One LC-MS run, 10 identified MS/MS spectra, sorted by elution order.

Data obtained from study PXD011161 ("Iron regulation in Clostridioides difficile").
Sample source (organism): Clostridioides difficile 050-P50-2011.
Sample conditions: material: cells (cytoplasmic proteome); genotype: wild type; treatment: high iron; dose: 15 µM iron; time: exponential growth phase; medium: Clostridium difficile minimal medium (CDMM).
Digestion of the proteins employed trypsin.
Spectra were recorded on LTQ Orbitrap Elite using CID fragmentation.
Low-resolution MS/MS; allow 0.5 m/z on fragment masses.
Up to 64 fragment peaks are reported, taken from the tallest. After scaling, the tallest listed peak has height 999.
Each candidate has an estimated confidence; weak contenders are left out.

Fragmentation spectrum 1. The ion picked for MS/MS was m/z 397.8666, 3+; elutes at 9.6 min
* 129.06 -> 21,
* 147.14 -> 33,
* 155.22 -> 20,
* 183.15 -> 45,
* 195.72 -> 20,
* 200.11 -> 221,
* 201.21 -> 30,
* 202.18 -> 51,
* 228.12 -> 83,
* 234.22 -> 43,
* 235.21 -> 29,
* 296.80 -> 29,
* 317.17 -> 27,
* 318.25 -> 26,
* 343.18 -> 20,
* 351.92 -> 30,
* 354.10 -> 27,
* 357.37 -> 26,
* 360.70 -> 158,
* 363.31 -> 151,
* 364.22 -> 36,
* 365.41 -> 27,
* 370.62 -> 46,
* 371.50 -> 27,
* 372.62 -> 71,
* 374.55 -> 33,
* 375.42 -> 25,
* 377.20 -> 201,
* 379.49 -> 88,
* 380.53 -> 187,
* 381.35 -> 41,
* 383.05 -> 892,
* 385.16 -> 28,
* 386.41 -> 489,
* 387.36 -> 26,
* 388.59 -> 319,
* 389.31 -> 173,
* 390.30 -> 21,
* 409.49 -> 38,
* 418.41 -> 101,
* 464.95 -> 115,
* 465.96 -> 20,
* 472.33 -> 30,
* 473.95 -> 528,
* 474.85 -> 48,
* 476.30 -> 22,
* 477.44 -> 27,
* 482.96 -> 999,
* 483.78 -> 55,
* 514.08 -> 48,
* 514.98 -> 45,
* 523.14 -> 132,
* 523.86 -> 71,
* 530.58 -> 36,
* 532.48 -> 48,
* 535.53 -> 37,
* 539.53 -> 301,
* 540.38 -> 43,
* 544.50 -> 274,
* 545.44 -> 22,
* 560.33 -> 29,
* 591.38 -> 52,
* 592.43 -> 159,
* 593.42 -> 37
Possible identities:
* NLEDKSDKDK (0.99)
Calculated monoisotopic mass: 1190.5779 Da | Matched intensity: 32% | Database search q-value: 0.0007
Ion assignments: 482.96 y8(2+); 539.53 y9(2+); 200.11 a2; 592.43 y5; 360.70 y6(2+); 523.14 b9(2+); 418.41 y7(2+); 228.12 b2; 593.42 y5 iso1; 147.14 y1; 472.33 b4

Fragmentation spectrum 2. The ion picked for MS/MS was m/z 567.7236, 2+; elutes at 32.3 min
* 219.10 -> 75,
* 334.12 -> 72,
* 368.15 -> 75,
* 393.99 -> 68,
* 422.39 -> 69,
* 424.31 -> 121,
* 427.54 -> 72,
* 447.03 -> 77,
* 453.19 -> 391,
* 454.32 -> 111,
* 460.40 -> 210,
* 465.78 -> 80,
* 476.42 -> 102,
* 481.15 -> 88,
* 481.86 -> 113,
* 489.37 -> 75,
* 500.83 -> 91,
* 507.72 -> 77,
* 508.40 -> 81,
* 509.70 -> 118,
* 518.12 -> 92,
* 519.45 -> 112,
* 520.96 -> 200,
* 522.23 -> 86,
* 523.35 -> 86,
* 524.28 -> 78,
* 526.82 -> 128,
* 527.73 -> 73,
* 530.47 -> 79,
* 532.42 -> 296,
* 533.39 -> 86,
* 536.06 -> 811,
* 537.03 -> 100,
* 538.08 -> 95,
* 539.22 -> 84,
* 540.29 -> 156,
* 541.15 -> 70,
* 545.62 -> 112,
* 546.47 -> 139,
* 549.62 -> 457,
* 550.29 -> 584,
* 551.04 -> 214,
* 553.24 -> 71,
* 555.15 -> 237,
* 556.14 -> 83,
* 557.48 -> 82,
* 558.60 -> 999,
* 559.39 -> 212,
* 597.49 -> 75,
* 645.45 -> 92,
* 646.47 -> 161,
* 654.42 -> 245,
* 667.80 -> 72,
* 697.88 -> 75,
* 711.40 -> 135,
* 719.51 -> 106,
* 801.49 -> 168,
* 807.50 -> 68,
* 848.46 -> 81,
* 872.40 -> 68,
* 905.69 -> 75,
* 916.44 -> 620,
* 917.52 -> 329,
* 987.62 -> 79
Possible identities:
* AM[Oxidation]DFDDYNK (0.99)
Calculated monoisotopic mass: 1133.4335 Da | Matched intensity: 30% | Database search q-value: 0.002
Ion assignments: 558.60 precursor-18(2+); 916.44 y7; 917.52 y7 iso1; 532.42 y8(2+); 654.42 y5; 801.49 y6; 711.40 b6; 424.31 y3; 481.15 b4; 219.10 b2; 334.12 b3

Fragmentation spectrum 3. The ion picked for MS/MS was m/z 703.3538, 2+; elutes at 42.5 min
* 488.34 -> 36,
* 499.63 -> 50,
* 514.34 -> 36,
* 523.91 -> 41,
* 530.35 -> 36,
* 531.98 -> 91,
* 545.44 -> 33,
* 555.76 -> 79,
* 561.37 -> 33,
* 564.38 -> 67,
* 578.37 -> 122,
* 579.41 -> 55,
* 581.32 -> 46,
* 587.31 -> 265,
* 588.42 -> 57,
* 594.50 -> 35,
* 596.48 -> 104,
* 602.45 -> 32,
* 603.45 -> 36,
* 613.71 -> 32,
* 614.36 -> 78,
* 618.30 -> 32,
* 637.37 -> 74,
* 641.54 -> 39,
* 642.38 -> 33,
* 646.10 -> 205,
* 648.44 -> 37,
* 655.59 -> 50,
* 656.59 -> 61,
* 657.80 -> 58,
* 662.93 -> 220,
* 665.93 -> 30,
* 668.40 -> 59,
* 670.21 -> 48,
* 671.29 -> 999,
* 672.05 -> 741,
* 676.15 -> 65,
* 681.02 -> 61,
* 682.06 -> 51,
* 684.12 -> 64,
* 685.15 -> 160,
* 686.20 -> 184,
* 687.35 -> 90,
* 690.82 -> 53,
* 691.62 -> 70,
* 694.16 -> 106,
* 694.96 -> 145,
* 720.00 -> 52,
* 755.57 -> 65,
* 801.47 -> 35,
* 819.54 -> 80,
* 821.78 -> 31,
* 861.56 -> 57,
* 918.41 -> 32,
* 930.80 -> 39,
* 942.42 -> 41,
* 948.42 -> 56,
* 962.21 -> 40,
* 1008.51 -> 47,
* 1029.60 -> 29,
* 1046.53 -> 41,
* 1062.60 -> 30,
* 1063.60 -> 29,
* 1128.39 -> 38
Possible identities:
* DVENELKNM[Oxidation]GLK (0.99)
Calculated monoisotopic mass: 1404.6919 Da | Matched intensity: 20% | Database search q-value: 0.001 | Organism: Clostridioides difficile
Ion assignments: 587.31 b5; 646.10 y11(2+); 578.37 y5; 694.16 precursor-18(2+); 596.48 y10(2+); 531.98 y9(2+); 819.54 y7; 588.42 b5 iso1; 579.41 y5 iso1; 942.42 b8; 561.37 y5-17; 1062.60 y9

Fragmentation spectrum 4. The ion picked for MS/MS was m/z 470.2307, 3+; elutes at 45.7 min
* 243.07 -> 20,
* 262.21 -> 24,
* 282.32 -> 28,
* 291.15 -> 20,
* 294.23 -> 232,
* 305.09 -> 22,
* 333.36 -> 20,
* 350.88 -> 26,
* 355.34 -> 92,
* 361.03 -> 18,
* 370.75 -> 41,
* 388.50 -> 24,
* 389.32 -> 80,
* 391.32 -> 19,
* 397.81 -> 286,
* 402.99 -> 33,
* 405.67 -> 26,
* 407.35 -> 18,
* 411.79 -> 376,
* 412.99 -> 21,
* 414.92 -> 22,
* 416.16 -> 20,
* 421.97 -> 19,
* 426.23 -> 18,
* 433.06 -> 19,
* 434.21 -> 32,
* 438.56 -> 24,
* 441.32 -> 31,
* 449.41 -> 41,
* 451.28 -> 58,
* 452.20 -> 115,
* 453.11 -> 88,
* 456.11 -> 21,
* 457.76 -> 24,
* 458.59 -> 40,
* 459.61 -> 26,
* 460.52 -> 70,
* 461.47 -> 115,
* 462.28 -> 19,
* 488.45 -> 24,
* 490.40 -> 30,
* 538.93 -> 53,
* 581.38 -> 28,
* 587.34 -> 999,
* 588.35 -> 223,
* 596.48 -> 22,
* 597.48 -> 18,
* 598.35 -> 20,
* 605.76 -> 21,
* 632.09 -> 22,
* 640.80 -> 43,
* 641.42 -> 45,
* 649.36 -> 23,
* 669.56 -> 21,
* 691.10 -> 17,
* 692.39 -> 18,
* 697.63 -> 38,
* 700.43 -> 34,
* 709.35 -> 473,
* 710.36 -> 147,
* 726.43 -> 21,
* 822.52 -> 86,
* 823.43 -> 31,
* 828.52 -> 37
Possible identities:
* AGGFTM[Oxidation]QLPVEDK (0.99)
Calculated monoisotopic mass: 1407.6704 Da | Matched intensity: 63% | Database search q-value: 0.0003
Ion assignments: 587.34 y5; 709.35 b7; 411.79 b8(2+); 294.23 y5(2+); 588.35 y5 iso1; 710.36 b7 iso1; 355.34 b7(2+); 822.52 b8; 538.93 y9(2+); 828.52 y7; 700.43 y6; 434.21 b5; 823.43 b8 iso1; 581.38 b6; 350.88 y6(2+); 262.21 y2; 488.45 y8(2+); 414.92 y7(2+); 669.56 y12(2+); 291.15 b6(2+)

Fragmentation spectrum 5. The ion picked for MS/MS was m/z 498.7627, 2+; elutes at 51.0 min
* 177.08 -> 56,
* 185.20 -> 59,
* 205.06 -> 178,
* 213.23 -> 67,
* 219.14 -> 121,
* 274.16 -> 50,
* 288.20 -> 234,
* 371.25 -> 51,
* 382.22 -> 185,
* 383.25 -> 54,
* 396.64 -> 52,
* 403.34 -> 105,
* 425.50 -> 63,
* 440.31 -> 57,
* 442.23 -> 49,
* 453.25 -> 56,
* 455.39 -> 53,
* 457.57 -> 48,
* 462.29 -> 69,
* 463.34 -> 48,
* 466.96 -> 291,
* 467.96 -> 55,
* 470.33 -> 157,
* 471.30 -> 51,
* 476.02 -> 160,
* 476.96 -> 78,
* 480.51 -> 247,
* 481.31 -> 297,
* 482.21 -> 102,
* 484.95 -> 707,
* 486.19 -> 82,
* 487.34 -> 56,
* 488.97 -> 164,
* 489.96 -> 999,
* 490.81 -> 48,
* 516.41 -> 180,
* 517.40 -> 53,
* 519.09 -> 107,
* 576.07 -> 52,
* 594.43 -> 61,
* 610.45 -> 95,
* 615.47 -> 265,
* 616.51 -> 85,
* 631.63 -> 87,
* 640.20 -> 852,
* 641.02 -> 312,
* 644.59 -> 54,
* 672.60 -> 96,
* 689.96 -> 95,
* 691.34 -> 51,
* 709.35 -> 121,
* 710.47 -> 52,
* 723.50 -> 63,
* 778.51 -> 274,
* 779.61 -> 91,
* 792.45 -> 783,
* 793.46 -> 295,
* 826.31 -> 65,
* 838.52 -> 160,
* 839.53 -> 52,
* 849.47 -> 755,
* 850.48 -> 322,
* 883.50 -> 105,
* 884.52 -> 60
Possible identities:
* M[Oxidation]AYVIDLR (0.99)
Calculated monoisotopic mass: 995.5110 Da | Matched intensity: 42% | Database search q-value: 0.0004
Ion assignments: 489.96 precursor-18(2+); 849.47 y7; 850.48 y7 iso1; 481.31 b4; 778.51 y6; 615.47 y5; 288.20 y2; 382.22 b3; 516.41 y4; 219.14 b2; 709.35 b6; 403.34 y3; 482.21 b4 iso1; 779.61 y6 iso1; 616.51 y5 iso1; 425.50 y7(2+); 594.43 b5; 453.25 a4; 383.25 b3 iso1; 517.40 y4 iso1; 710.47 b6 iso1; 691.34 b6-18

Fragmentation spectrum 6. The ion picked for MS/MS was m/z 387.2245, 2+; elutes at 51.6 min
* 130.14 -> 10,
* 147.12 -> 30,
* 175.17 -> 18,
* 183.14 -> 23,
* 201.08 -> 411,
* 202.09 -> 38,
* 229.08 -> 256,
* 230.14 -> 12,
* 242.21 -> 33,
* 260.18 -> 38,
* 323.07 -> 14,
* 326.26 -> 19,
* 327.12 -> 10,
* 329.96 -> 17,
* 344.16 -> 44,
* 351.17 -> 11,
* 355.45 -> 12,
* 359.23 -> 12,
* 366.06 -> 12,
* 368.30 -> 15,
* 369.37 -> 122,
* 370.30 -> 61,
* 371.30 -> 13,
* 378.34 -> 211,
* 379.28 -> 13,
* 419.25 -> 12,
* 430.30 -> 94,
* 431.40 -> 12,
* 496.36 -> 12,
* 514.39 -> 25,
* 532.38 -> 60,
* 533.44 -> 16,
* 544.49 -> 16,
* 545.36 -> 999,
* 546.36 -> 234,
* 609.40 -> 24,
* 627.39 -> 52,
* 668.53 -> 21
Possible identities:
* DLDGILK (0.98)
Calculated monoisotopic mass: 772.4331 Da | Matched intensity: 81% | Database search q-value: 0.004
Ion assignments: 545.36 y5; 201.08 a2; 229.08 b2; 546.36 y5 iso1; 378.34 precursor-18(2+); 430.30 y4; 627.39 b6; 344.16 b3; 260.18 y2; 242.21 y2-18; 147.12 y1; 514.39 b5; 609.40 b6-18; 431.40 y4 iso1

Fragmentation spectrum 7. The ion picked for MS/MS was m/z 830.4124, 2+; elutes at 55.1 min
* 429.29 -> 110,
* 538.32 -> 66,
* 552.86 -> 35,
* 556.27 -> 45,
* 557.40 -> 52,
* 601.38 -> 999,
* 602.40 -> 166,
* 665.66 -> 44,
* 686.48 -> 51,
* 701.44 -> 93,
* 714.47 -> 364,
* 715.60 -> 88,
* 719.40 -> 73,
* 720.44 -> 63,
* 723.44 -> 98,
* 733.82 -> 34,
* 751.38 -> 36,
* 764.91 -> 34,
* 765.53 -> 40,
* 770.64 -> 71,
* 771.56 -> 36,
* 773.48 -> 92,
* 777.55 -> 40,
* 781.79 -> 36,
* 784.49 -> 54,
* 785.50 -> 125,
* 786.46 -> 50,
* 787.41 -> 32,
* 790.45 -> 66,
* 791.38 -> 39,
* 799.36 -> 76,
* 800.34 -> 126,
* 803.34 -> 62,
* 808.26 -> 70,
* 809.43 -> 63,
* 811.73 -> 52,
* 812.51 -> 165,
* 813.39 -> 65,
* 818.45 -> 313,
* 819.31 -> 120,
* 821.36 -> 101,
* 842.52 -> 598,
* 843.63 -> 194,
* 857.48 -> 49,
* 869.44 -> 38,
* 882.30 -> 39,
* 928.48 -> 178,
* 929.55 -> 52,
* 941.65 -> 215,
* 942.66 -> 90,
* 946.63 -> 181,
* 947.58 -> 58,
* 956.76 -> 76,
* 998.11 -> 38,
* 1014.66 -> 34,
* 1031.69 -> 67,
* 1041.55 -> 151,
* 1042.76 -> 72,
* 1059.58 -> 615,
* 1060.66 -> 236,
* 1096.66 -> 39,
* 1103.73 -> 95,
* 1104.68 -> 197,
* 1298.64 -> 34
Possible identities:
* TGYYAYVGALPGGSQR (0.90)
Calculated monoisotopic mass: 1658.8053 Da | Matched intensity: 75% | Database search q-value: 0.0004 | Organism: Clostridioides difficile
Ion assignments: 601.38 y6; 1059.58 b10; 842.52 y9; 714.47 y7; 818.45 b7; 1060.66 b10 iso1; 941.65 y10; 1104.68 y11; 843.63 y9 iso1; 946.63 b9; 928.48 b9-18; 602.40 y6 iso1; 1041.55 b10-18; 800.34 b7-18; 785.50 y8; 819.31 b7 iso1; 429.29 y4-18; 821.36 precursor-18(2+); 701.44 b6-18; 942.66 y10 iso1; 715.60 y7 iso1; 719.40 b6; 538.32 b5-18; 790.45 a7; 947.58 b9 iso1; 929.55 b9-18 iso1; 786.46 y8 iso1; 857.48 b8-18; 556.27 b5; 552.86 y11(2+)

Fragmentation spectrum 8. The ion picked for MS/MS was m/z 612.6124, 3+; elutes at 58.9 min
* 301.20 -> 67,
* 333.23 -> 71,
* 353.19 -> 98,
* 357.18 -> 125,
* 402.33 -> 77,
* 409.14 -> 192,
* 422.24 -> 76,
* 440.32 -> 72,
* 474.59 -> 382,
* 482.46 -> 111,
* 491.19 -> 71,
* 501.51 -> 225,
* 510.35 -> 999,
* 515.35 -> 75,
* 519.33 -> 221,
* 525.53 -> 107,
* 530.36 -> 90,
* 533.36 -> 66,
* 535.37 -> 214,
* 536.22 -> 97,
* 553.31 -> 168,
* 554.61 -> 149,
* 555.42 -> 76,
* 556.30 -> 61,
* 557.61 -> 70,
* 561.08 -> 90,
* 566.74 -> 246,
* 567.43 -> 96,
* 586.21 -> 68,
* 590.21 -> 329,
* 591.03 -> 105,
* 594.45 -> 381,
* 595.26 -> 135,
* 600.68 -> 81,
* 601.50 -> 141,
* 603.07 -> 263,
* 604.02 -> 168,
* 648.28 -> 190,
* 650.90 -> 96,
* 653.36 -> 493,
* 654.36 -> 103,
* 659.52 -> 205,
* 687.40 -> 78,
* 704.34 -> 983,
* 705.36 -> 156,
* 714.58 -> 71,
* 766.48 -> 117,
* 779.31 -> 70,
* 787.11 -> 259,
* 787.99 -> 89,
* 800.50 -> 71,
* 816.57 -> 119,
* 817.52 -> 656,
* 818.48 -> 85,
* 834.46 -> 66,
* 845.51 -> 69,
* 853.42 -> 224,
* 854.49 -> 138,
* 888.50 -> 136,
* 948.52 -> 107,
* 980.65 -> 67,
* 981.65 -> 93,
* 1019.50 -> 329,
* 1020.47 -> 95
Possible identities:
* NM[Oxidation]ASIDWNALNADAEGK (0.99)
Calculated monoisotopic mass: 1834.8156 Da | Matched intensity: 50% | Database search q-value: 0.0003
Ion assignments: 510.35 b9(2+); 704.34 y7; 817.52 y8; 474.59 b8(2+); 590.21 y6; 1019.50 b9; 566.74 b10(2+); 519.33 y5; 659.52 b12(2+); 648.28 b6; 705.36 y7 iso1; 888.50 y9; 948.52 b8; 591.03 y6 iso1; 1020.47 b9 iso1; 818.48 y8 iso1; 687.40 y7-17; 515.35 b5-18; 800.50 y8-17; 845.51 b16(2+); 834.46 b7; 533.36 b5

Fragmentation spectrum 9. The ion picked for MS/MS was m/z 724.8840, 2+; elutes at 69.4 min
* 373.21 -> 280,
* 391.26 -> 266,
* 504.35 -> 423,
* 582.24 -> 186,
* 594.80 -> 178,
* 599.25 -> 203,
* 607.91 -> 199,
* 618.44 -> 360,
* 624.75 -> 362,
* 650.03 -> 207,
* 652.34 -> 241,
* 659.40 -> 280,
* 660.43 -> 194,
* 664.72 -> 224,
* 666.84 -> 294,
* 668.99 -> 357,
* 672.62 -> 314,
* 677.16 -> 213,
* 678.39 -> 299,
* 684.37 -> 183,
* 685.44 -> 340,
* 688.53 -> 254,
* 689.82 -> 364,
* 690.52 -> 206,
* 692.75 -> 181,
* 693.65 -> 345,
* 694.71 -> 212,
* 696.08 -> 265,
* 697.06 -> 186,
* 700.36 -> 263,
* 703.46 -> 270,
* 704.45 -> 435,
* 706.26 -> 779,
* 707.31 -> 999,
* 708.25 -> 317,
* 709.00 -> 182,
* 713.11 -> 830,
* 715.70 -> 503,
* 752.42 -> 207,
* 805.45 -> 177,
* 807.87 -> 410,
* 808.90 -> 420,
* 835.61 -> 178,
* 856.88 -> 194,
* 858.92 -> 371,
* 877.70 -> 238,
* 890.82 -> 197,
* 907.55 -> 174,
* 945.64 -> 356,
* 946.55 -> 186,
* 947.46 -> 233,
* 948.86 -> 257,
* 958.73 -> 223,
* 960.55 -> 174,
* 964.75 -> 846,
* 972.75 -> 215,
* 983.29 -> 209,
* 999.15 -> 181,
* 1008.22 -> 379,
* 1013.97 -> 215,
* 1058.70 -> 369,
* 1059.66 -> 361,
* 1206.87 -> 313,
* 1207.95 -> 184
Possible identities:
* IEELSM[Oxidation]LLIEDK (0.85)
Calculated monoisotopic mass: 1447.7480 Da | Matched intensity: 19% | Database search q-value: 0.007
Ion assignments: 964.75 y8; 715.70 precursor-18(2+); 504.35 y4; 1058.70 b9; 945.64 b8; 1206.87 y10; 391.26 y3; 877.70 y7; 946.55 b8 iso1; 1207.95 y10 iso1

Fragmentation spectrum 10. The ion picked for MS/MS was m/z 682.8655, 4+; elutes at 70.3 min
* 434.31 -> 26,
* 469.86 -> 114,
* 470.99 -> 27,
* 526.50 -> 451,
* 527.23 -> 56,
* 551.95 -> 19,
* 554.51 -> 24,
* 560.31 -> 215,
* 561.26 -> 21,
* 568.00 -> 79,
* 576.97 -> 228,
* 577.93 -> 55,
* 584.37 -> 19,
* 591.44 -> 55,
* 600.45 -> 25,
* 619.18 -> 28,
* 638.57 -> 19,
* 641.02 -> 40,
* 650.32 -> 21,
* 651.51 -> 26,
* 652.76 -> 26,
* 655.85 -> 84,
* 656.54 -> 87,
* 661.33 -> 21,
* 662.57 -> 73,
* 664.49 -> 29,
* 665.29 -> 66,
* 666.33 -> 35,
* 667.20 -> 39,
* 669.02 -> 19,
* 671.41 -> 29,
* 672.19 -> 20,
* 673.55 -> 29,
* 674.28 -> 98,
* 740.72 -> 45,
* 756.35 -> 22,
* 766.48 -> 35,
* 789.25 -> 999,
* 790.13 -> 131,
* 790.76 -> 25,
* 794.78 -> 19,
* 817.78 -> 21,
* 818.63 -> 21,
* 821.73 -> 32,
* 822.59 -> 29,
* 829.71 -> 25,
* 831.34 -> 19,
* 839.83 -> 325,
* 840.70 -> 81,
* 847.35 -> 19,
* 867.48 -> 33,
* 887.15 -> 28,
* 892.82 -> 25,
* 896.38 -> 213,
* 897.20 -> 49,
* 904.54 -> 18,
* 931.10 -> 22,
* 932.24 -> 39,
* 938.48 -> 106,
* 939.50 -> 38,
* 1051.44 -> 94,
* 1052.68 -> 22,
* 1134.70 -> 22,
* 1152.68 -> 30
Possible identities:
* M[Oxidation]TVQDM[Oxidation]EAITPQALVNIRPVSAAIK (0.90)
Calculated monoisotopic mass: 2727.4299 Da | Matched intensity: 62% | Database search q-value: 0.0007 | Organism: Clostridioides difficile
Ion assignments: 789.25 y15(2+); 526.50 y15(3+) or b9(2+); 839.83 y16(2+); 576.97 b10(2+); 560.31 y16(3+); 896.38 y17(2+); 469.86 b8(2+); 938.48 b8; 1051.44 b9; 591.44 b5; 740.72 y14(2+); 641.02 y12(2+); 939.50 b8 iso1; 867.48 b7; 1152.68 b10